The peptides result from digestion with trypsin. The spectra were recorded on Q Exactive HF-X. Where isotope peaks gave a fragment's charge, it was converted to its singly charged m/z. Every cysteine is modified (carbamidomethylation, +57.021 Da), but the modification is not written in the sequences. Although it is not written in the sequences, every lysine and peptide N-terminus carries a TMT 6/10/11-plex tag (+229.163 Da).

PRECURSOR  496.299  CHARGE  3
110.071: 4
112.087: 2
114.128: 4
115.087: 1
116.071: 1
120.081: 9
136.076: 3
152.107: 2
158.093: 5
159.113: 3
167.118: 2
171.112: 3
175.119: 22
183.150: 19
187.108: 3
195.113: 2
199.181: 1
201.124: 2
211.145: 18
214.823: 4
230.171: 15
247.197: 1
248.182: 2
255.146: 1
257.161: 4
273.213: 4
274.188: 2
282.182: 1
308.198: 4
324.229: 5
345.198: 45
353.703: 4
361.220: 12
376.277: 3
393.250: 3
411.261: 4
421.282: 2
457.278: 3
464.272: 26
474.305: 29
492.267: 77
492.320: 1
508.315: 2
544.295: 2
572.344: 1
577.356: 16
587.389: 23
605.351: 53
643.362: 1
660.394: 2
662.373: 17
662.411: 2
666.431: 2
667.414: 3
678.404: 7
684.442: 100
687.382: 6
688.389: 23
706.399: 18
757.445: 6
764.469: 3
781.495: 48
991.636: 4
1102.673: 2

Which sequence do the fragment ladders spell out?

The 3+ precursor at m/z 496.299 corresponds to a neutral mass of 1485.875 Da.

y ions, from the C-terminus, starting at water plus a proton (19.018):
y1 175.119: +156.101 = R
y2 274.188: +99.069 = V
y3 361.220: +87.032 = S
y4 474.305: +113.085 = L/I
y5 587.389: +113.084 = L/I
y6 684.442: +97.053 = P
y7 781.495: +97.053 = P
Beyond the last y ion, up to the whole peptide (MH+): 705.39 = a gap, not read here

Stepping through the b ions from the N-terminus, beginning from a proton (1.007):
b1 345.198: +344.191 = D with the terminal +229.16
b2 492.267: +147.069 = F
b3 605.351: +113.084 = L/I
b4 706.399: +101.048 = T

So the match is DFLTPPLLSVR, and its mass works out to 1485.876 Da. The mass differences alone cannot distinguish L from I.

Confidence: 99%
Assigned peaks:
| m/z | ion |
|---|---|
| 175.119 | y(1) +R |
| 274.188 | y(2) +V |
| 361.220 | y(3) +S |
| 474.305 | y(4) +L |
| 587.389 | y(5) +L |
| 684.442 | y(6) +P |
| 781.495 | y(7) +P |
| 345.198 | b(1) +D |
| 492.267 | b(2) +F |
| 605.351 | b(3) +L |
| 706.399 | b(4) +T |
| 158.093 | y(1)-NH3 |
| 257.161 | y(2)-NH3 |
| 457.278 | y(4)-NH3 |
| 666.431 | y(6)-H2O |
| 667.414 | y(6)-NH3 |
| 764.469 | y(7)-NH3 |
| 688.389 | b(4)-H2O |
| 464.272 | a(2) |
| 577.356 | a(3) |
| 678.404 | a(4) |
| 159.113 | int. SV-CO |
| 167.118 | int. PP-CO |
| 183.150 | int. PL-CO |
| 187.108 | int. SV |
| 195.113 | int. PP |
| 201.124 | int. LS |
| 211.145 | int. PL |
| 308.198 | int. PPL |
| 324.229 | int. PLL |
| 411.261 | int. PLLS |
| 421.282 | int. PPLL |
| 508.315 | int. PPLLS |
| 112.087 | immonium R-NH3 |
| 120.081 | immonium F |
| 230.171 | intact tag |